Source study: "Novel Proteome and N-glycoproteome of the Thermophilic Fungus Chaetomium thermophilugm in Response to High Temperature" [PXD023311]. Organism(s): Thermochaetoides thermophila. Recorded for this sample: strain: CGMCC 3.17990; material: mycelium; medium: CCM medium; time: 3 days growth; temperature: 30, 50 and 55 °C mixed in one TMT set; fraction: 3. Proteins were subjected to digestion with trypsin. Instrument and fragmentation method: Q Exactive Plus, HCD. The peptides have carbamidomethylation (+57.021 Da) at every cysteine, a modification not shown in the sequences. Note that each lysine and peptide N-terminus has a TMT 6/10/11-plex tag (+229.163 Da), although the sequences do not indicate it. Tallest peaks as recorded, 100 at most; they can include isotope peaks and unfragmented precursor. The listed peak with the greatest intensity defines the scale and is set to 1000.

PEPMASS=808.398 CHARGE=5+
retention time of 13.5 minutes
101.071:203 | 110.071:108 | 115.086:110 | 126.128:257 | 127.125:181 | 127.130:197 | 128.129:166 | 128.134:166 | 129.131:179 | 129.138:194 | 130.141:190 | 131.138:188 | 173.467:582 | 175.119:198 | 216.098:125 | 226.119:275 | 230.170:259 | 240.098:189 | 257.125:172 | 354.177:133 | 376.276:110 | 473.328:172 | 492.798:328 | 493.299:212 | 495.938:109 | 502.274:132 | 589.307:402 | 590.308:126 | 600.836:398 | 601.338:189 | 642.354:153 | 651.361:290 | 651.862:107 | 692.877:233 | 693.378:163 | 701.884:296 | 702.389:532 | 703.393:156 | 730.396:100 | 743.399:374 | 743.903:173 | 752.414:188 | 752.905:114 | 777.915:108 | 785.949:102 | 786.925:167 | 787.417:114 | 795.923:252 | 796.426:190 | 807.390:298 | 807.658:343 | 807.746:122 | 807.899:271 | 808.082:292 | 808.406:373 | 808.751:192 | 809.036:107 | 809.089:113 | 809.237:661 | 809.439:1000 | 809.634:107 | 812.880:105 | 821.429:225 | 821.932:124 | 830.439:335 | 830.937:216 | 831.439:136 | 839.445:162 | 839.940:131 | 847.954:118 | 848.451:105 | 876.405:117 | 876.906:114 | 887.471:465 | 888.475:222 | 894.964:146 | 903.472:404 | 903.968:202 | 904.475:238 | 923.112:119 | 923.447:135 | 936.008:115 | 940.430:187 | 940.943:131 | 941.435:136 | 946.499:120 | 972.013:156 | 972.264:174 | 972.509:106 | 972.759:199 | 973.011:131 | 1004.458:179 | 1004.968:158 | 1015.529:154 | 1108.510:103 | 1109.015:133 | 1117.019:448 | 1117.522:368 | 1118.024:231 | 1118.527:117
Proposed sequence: AKPNDSETTTSSQPQQQQSQDQQQGQLSAQQR with a sodium ion in place of a proton (+21.982 Da); the site is not settled
Conf.: 90%
From protein: Mitochondrial respiratory chain complexes assembly protein rca1-like protein (CTHT_0029080, G0S820); Location: 170-201
Peak labels:
y6: 702.389
y8: 887.471
y19++: 1117.019
b13++: 903.472
y5: 589.307
b7++: 600.836
b10-H2O++: 743.399
y19++ isotope: 1117.522
b5++: 492.798
b9++: 701.884
b8++: 651.361
int(QP): 226.119
cleaved tag: 230.170
tag reporter: 126.128
b11++: 795.923
b13++ 2nd isotope: 904.475
b9-H2O++: 692.877
y19++ 2nd isotope: 1118.024
y8 isotope: 888.475
b5++ isotope: 493.299
immonium Q: 101.071
b13++ isotope: 903.968
y1: 175.119
tag reporter: 127.130
tag reporter: 129.138
tag reporter: 130.141
b11++ isotope: 796.426
b7++ isotope: 601.338
tag reporter: 131.138
b10++: 752.414
y16++: 940.430
tag reporter: 127.125
y17++: 1004.458
tag reporter: 129.131
b10-H2O++ isotope: 743.903
int(QQ): 257.125
b11-H2O++: 786.925
tag reporter: 128.134
tag reporter: 128.129
b9-H2O++ isotope: 693.378
b12++: 839.445
y17++ isotope: 1004.968
y6 isotope: 703.393
y9: 1015.529
b8-H2O++: 642.354
int(QPQ): 354.177
y19-NH3++ isotope: 1109.015
y4: 502.274
b12++ isotope: 839.940
y5 isotope: 590.308
int(SQ): 216.098
y15++: 876.405
y19++ 3rd isotope: 1118.527
b11-NH3++: 787.417
y15++ isotope: 876.906
b8++ isotope: 651.862
y19-NH3++: 1108.510